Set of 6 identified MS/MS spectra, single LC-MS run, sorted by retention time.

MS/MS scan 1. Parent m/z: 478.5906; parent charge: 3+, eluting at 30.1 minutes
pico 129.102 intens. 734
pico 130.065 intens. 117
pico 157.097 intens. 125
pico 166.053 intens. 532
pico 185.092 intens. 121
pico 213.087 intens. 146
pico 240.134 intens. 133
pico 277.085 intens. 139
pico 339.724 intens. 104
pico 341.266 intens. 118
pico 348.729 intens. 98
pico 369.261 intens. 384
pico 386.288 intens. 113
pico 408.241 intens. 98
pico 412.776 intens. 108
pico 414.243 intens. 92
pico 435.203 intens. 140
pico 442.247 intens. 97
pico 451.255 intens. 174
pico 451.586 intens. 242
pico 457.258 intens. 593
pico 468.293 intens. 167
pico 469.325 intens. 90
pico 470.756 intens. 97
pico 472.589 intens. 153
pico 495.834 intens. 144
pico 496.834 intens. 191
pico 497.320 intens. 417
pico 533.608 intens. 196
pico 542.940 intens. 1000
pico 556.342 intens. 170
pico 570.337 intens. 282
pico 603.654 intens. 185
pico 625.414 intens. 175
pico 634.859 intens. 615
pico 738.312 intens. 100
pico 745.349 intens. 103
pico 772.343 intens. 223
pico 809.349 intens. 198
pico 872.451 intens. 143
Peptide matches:
#1 RVLQKAKEWEM[+15.9949] (very high, 99%)
Fragment annotation:
pico 129.102 intens. 734 none
pico 130.065 intens. 117 none
pico 157.097 intens. 125 none
pico 166.053 intens. 532 y1
pico 185.092 intens. 121 none
pico 213.087 intens. 146 none
pico 240.134 intens. 133 none
pico 277.085 intens. 139 y2-H2O
pico 339.724 intens. 104 b6-H2O++
pico 341.266 intens. 118 a3
pico 348.729 intens. 98 b6++
pico 369.261 intens. 384 b3
pico 386.288 intens. 113 none
pico 408.241 intens. 98 none
pico 412.776 intens. 108 b7++
pico 414.243 intens. 92 none
pico 435.203 intens. 140 none
pico 442.247 intens. 97 none
pico 451.255 intens. 174 none
pico 451.586 intens. 242 none
pico 457.258 intens. 593 precursor-CH4SO+++
pico 468.293 intens. 167 b8-H2O++
pico 469.325 intens. 90 a4
pico 470.756 intens. 97 none
pico 472.589 intens. 153 precursor-H2O+++
pico 495.834 intens. 144 none
pico 496.834 intens. 191 none
pico 497.320 intens. 417 b4
pico 533.608 intens. 196 none
pico 542.940 intens. 1000 none
pico 556.342 intens. 170 none
pico 570.337 intens. 282 b9++
pico 603.654 intens. 185 none
pico 625.414 intens. 175 b5
pico 634.859 intens. 615 b10++
pico 738.312 intens. 100 y5
pico 745.349 intens. 103 y6-CH4SO
pico 772.343 intens. 223 none
pico 809.349 intens. 198 y6
pico 872.451 intens. 143 none

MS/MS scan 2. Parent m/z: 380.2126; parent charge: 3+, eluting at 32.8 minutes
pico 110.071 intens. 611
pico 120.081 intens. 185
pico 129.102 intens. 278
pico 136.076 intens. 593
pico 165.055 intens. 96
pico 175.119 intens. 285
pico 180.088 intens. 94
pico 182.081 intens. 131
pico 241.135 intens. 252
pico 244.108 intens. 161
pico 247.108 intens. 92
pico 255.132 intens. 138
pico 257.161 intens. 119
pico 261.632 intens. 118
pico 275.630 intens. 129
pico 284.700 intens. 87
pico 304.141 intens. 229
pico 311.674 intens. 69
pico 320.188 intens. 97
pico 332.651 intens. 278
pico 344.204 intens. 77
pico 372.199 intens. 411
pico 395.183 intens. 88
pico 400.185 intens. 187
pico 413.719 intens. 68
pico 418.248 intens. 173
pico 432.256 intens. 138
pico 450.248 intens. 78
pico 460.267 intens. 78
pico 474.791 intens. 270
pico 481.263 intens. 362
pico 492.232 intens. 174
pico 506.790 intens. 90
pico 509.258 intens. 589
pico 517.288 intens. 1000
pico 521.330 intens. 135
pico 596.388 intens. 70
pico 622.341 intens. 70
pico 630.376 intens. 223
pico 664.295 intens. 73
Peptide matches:
#1 RTNHIGWVR (very high, 99%)
Fragment annotation:
pico 110.071 intens. 611 imm(H)
pico 120.081 intens. 185 none
pico 129.102 intens. 278 none
pico 136.076 intens. 593 none
pico 165.055 intens. 96 none
pico 175.119 intens. 285 y1
pico 180.088 intens. 94 none
pico 182.081 intens. 131 none
pico 241.135 intens. 252 none
pico 244.108 intens. 161 int. GW
pico 247.108 intens. 92 none
pico 255.132 intens. 138 b4++
pico 257.161 intens. 119 y2-NH3
pico 261.632 intens. 118 none
pico 275.630 intens. 129 none
pico 284.700 intens. 87 none
pico 304.141 intens. 229 none
pico 311.674 intens. 69 b5++
pico 320.188 intens. 97 none
pico 332.651 intens. 278 none
pico 344.204 intens. 77 a3
pico 372.199 intens. 411 b3
pico 395.183 intens. 88 none
pico 400.185 intens. 187 none
pico 413.719 intens. 68 none
pico 418.248 intens. 173 none
pico 432.256 intens. 138 none
pico 450.248 intens. 78 none
pico 460.267 intens. 78 y3
pico 474.791 intens. 270 none
pico 481.263 intens. 362 a4
pico 492.232 intens. 174 b4-NH3
pico 506.790 intens. 90 none
pico 509.258 intens. 589 b4
pico 517.288 intens. 1000 y4
pico 521.330 intens. 135 none
pico 596.388 intens. 70 none
pico 622.341 intens. 70 b5
pico 630.376 intens. 223 y5
pico 664.295 intens. 73 none

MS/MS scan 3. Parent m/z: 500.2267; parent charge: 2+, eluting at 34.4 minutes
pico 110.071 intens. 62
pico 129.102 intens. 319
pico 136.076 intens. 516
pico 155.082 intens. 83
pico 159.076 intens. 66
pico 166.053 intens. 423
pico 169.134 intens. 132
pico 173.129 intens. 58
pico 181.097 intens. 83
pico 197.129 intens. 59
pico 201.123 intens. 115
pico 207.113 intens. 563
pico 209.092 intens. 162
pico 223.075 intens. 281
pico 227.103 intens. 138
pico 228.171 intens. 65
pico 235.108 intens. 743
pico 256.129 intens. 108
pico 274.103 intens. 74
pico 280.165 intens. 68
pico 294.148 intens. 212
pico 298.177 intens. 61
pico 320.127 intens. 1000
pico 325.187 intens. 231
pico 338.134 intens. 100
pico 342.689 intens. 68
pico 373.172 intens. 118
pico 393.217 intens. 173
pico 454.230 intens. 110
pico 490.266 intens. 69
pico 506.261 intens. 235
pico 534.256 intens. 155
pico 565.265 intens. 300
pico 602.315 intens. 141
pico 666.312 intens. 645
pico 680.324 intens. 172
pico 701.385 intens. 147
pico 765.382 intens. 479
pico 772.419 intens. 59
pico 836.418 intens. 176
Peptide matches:
#1 EPEPVQPGM[+15.9949] (very high, 99%)
Fragment annotation:
pico 110.071 intens. 62 none
pico 129.102 intens. 319 none
pico 136.076 intens. 516 none
pico 155.082 intens. 83 none
pico 159.076 intens. 66 y2-CH4SO
pico 166.053 intens. 423 y1
pico 169.134 intens. 132 none
pico 173.129 intens. 58 none
pico 181.097 intens. 83 none
pico 197.129 intens. 59 none
pico 201.123 intens. 115 none
pico 207.113 intens. 563 none
pico 209.092 intens. 162 b2-H2O
pico 223.075 intens. 281 y2
pico 227.103 intens. 138 b2
pico 228.171 intens. 65 none
pico 235.108 intens. 743 none
pico 256.129 intens. 108 y3-CH4SO
pico 274.103 intens. 74 none
pico 280.165 intens. 68 none
pico 294.148 intens. 212 none
pico 298.177 intens. 61 none
pico 320.127 intens. 1000 y3
pico 325.187 intens. 231 int. PVQ
pico 338.134 intens. 100 b3-H2O
pico 342.689 intens. 68 none
pico 373.172 intens. 118 none
pico 393.217 intens. 173 none
pico 454.230 intens. 110 int. EPVQ
pico 490.266 intens. 69 none
pico 506.261 intens. 235 none
pico 534.256 intens. 155 b5-H2O
pico 565.265 intens. 300 none
pico 602.315 intens. 141 none
pico 666.312 intens. 645 none
pico 680.324 intens. 172 b6
pico 701.385 intens. 147 none
pico 765.382 intens. 479 none
pico 772.419 intens. 59 none
pico 836.418 intens. 176 none
Probably mixed in: YAVTGDVKM[+15.9949], charge 2, m/z 500.24; its peaks: b2 235.108, y2 294.148, y3 393.217, y5 565.265, y6 666.312, y7 765.382, y8 836.418

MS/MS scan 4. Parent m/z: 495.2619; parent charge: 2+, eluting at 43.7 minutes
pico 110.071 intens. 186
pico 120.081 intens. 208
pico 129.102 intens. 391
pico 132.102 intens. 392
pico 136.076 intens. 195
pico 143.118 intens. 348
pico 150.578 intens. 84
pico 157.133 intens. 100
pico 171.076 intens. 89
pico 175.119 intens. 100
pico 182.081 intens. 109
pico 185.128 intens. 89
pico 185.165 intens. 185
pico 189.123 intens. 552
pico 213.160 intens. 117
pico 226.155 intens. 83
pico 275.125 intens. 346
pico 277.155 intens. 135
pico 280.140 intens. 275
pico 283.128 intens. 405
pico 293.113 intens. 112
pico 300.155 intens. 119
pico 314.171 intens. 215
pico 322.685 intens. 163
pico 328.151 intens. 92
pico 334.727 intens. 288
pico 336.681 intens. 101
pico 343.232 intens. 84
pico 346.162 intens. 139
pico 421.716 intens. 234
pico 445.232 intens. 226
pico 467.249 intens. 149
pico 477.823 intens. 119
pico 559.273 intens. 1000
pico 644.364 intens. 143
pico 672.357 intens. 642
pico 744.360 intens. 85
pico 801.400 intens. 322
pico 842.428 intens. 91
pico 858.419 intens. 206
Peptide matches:
#1 HHAVNIEGL (very high, 99%)
Fragment annotation:
pico 110.071 intens. 186 imm(H)
pico 120.081 intens. 208 none
pico 129.102 intens. 391 none
pico 132.102 intens. 392 y1
pico 136.076 intens. 195 none
pico 143.118 intens. 348 none
pico 150.578 intens. 84 none
pico 157.133 intens. 100 none
pico 171.076 intens. 89 none
pico 175.119 intens. 100 none
pico 182.081 intens. 109 none
pico 185.128 intens. 89 none
pico 185.165 intens. 185 none
pico 189.123 intens. 552 y2
pico 213.160 intens. 117 none
pico 226.155 intens. 83 none
pico 275.125 intens. 346 b2
pico 277.155 intens. 135 none
pico 280.140 intens. 275 b5++
pico 283.128 intens. 405 none
pico 293.113 intens. 112 none
pico 300.155 intens. 119 y3-H2O
pico 314.171 intens. 215 none
pico 322.685 intens. 163 none
pico 328.151 intens. 92 b3-H2O
pico 334.727 intens. 288 none
pico 336.681 intens. 101 b6++
pico 343.232 intens. 84 none
pico 346.162 intens. 139 b3
pico 421.716 intens. 234 none
pico 445.232 intens. 226 b4
pico 467.249 intens. 149 none
pico 477.823 intens. 119 none
pico 559.273 intens. 1000 b5
pico 644.364 intens. 143 y6
pico 672.357 intens. 642 b6
pico 744.360 intens. 85 none
pico 801.400 intens. 322 b7
pico 842.428 intens. 91 none
pico 858.419 intens. 206 b8

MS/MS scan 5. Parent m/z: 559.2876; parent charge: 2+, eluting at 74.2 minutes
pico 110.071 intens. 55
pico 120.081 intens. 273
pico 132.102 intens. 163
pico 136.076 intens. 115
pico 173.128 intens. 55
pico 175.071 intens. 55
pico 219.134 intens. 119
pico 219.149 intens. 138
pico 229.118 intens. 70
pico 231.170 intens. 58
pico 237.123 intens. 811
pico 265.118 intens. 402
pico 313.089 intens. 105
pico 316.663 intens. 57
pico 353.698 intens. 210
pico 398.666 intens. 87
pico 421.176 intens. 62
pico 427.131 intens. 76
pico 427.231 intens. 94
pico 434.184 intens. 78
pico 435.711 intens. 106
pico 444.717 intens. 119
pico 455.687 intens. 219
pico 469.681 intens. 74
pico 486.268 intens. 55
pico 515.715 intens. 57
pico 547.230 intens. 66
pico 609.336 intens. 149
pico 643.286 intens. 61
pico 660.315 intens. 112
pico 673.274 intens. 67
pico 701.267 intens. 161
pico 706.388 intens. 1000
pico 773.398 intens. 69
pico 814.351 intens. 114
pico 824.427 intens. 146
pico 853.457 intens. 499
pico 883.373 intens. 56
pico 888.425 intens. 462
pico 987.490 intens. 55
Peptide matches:
#1 TYFPSFLSR (high, 90%)
Fragment annotation:
pico 110.071 intens. 55 none
pico 120.081 intens. 273 imm(F)
pico 132.102 intens. 163 none
pico 136.076 intens. 115 imm(Y)
pico 173.128 intens. 55 none
pico 175.071 intens. 55 none
pico 219.134 intens. 119 none
pico 219.149 intens. 138 none
pico 229.118 intens. 70 none
pico 231.170 intens. 58 none
pico 237.123 intens. 811 a2
pico 265.118 intens. 402 b2
pico 313.089 intens. 105 none
pico 316.663 intens. 57 none
pico 353.698 intens. 210 y6++
pico 398.666 intens. 87 none
pico 421.176 intens. 62 none
pico 427.131 intens. 76 none
pico 427.231 intens. 94 y7++
pico 434.184 intens. 78 none
pico 435.711 intens. 106 none
pico 444.717 intens. 119 none
pico 455.687 intens. 219 none
pico 469.681 intens. 74 none
pico 486.268 intens. 55 none
pico 515.715 intens. 57 none
pico 547.230 intens. 66 none
pico 609.336 intens. 149 y5
pico 643.286 intens. 61 none
pico 660.315 intens. 112 none
pico 673.274 intens. 67 none
pico 701.267 intens. 161 none
pico 706.388 intens. 1000 y6
pico 773.398 intens. 69 none
pico 814.351 intens. 114 none
pico 824.427 intens. 146 none
pico 853.457 intens. 499 y7
pico 883.373 intens. 56 none
pico 888.425 intens. 462 none
pico 987.490 intens. 55 none

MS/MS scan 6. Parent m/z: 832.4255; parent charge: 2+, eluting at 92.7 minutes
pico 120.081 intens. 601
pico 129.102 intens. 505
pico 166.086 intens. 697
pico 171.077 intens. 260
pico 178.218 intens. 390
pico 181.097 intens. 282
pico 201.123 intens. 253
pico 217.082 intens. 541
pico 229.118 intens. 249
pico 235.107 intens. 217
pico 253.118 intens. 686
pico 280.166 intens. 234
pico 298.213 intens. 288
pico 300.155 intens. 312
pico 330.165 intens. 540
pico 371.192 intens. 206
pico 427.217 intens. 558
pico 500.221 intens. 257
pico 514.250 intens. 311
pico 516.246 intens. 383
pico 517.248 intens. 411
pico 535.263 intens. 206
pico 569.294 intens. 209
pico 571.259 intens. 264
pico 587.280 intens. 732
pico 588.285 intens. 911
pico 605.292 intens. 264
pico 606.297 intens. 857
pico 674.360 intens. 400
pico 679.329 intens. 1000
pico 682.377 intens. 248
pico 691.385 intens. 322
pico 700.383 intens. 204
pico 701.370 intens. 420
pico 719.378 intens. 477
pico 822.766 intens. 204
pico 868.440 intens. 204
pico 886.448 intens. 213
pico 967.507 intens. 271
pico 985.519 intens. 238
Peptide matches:
#1 SELLGSLGEVPTVESF (high, 90%)
Fragment annotation:
pico 120.081 intens. 601 imm(F)
pico 129.102 intens. 505 none
pico 166.086 intens. 697 y1
pico 171.077 intens. 260 none
pico 178.218 intens. 390 none
pico 181.097 intens. 282 none
pico 201.123 intens. 253 none
pico 217.082 intens. 541 b2
pico 229.118 intens. 249 none
pico 235.107 intens. 217 y2-H2O
pico 253.118 intens. 686 y2
pico 280.166 intens. 234 none
pico 298.213 intens. 288 none
pico 300.155 intens. 312 int. LGE
pico 330.165 intens. 540 b3
pico 371.192 intens. 206 none
pico 427.217 intens. 558 int. EVPT
pico 500.221 intens. 257 none
pico 514.250 intens. 311 int. PTVES
pico 516.246 intens. 383 none
pico 517.248 intens. 411 none
pico 535.263 intens. 206 none
pico 569.294 intens. 209 b6-H2O
pico 571.259 intens. 264 none
pico 587.280 intens. 732 none
pico 588.285 intens. 911 none
pico 605.292 intens. 264 none
pico 606.297 intens. 857 none
pico 674.360 intens. 400 none
pico 679.329 intens. 1000 y6
pico 682.377 intens. 248 b7-H2O
pico 691.385 intens. 322 none
pico 700.383 intens. 204 b7
pico 701.370 intens. 420 none
pico 719.378 intens. 477 none
pico 822.766 intens. 204 none
pico 868.440 intens. 204 b9-H2O
pico 886.448 intens. 213 b9
pico 967.507 intens. 271 b10-H2O
pico 985.519 intens. 238 b10

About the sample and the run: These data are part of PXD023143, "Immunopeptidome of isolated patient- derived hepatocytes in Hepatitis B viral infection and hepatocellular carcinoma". Sample: Homo sapiens. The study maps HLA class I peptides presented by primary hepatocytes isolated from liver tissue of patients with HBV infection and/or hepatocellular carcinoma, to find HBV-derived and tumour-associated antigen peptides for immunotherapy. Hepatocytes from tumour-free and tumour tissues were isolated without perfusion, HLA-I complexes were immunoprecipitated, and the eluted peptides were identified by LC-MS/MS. The sample: extract: HLA-I bound peptides (immunoprecipitation). No protease was added before measurement. The fragmentation method was HCD, and the measurements were made on Orbitrap Fusion Lumos.